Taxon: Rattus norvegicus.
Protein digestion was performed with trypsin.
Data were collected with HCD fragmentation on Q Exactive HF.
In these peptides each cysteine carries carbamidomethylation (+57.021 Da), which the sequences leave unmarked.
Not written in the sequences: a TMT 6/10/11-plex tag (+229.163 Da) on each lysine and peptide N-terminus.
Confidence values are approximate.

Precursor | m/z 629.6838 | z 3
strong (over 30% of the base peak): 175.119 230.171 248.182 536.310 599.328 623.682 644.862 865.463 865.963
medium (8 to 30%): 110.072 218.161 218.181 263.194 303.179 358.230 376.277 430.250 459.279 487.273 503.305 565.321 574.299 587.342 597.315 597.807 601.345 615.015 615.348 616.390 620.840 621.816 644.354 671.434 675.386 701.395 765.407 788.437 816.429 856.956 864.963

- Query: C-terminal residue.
  Arginine, written R.

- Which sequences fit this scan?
    QEITDKDHTVSR - 99%

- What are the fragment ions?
  110.07 immonium H; 175.12 y1; 230.17 cleaved tag; 358.23 b1; 459.28 a2; 487.27 b2; 536.31 y7²⁺; 587.34 b6²⁺; 599.33 y5; 623.68 parent-H2O³⁺; 644.35 y9²⁺; 644.86 b7²⁺; 701.40 b4; 765.41 y11²⁺; 788.44 a5; 816.43 b5; 856.96 b11²⁺

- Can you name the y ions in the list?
  y1, y5, y7, y9 and y11.